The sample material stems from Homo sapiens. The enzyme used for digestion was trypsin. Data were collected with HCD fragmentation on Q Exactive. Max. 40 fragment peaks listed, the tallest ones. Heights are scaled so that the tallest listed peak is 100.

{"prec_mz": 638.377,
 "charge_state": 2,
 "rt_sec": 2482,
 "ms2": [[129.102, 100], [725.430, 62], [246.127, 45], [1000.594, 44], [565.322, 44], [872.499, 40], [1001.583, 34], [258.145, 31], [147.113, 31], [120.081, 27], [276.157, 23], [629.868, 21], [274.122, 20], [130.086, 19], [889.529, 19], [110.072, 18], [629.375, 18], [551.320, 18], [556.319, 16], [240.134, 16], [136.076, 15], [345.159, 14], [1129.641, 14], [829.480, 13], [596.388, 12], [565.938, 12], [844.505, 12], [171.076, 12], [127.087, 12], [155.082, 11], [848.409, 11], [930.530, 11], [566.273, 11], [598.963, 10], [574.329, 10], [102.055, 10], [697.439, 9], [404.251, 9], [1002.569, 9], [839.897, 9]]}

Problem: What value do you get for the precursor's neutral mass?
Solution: The m/z less the proton mass (1.00728), all multiplied by 2, is 1274.739 Da.

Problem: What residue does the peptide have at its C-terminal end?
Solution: K = lysine.

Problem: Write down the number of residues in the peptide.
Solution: Peptide length = 11 residues.

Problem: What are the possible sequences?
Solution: RGLVGIEFKEK (confidence 0.99)

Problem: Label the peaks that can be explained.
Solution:
102.055 Imm-E
120.081 Imm-F
129.102 y1-H2O
130.086 y1-NH3
147.113 y1
258.145 y2-H2O
276.157 y2
404.251 y3
551.320 y4
556.319 b10-H2O++
565.322 b10++
596.388 b6
629.375 precursor-H2O++
697.439 a7
725.430 b7
844.505 a8
872.499 b8
1000.594 b9
1129.641 b10

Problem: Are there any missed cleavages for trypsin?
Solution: 2, on the C-terminal side of R1 and K9.

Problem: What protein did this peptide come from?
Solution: Desmoplakin (DSP, P15924), residues 2318 to 2328.

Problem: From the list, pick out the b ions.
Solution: b6, b7, b8, b9 and b10.